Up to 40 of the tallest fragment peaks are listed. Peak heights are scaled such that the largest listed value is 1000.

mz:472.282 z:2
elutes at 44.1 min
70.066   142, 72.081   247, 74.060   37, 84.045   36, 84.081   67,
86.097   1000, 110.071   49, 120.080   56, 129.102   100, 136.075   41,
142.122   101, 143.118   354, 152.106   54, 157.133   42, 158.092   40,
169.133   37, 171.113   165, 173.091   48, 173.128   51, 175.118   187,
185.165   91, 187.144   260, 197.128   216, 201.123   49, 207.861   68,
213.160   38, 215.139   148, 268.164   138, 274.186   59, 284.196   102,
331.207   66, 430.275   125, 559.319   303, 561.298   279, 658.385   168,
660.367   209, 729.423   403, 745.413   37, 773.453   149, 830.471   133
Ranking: {"LTAVEAALR": 0.99}
Chemical formula: C41H74N12O13
Backbone bonds with an ion: 6 of 8
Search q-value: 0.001
Organism: Amycolatopsis mediterranei
Order not shown by the fragments: A6-L8
Explained peaks:
72.081 → V immonium
74.060 → T immonium
84.045 → E-H2O immonium
86.097 → L/I immonium
143.118 → internal-AV-CO
158.092 → y1-NH3
171.113 → internal-AV
173.091 → internal-TA
175.118 → y1
187.144 → a2
197.128 → b2-H2O
215.139 → b2
268.164 → b3-H2O
430.275 → y4
559.319 → y5
658.385 → y6
729.423 → y7
830.471 → y8

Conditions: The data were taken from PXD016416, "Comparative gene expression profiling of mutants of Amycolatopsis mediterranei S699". Sample: Amycolatopsis mediterranei S699. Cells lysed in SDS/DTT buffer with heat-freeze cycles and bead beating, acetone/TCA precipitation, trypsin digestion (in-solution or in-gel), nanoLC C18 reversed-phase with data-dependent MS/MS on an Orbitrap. Proteolysis: trypsin. Instrument for these spectra: Q Exactive.